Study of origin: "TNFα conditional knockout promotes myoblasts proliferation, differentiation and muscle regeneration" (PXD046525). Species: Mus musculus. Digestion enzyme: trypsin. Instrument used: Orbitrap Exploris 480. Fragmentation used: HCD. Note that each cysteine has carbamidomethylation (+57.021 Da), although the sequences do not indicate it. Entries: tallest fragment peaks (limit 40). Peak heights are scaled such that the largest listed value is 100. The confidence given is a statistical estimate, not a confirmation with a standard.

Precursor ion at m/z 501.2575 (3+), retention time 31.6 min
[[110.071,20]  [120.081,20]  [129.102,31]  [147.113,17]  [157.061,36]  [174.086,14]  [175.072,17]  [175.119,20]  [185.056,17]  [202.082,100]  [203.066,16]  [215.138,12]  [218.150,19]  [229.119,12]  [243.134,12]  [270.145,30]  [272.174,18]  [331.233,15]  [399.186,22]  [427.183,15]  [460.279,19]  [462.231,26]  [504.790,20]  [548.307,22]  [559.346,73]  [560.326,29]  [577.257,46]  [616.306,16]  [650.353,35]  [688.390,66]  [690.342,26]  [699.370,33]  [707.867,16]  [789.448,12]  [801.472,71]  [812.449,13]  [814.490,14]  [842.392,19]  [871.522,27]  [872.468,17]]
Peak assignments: 175.119: y1 | 272.174: y2 | 814.490: y7 | 871.522: y8 | 504.790: y9^2 | 548.307: y10^2 | 650.353: y12^2 | 707.867: y13^2 | 203.066: b2 | 185.056: b2-18 | 175.072: a2 | 110.071: immonium H | 120.081: immonium F
Suggested sequence: SDGFSHGPFGLKPR (99%)
Modified residues: none | Calculated mass: 1500.7474 Da | Backbone bonds with an ion: 8 of 13 | Protein: Leucine-rich repeat and calponin homology domain-containing protein 2 (Lrch2, Q3UMG5) | Protein positions: 610-623 | Species: Mus musculus | Neutral mass: 1500.751 Da | Order taken from the database: G3-F4, P8-K12
Likely interfering peptide: KIAEQELLDASER (3+), giving 462.231: y4 | 577.257: y5 | 690.342: y6 | 699.370: b6 | 812.449: b7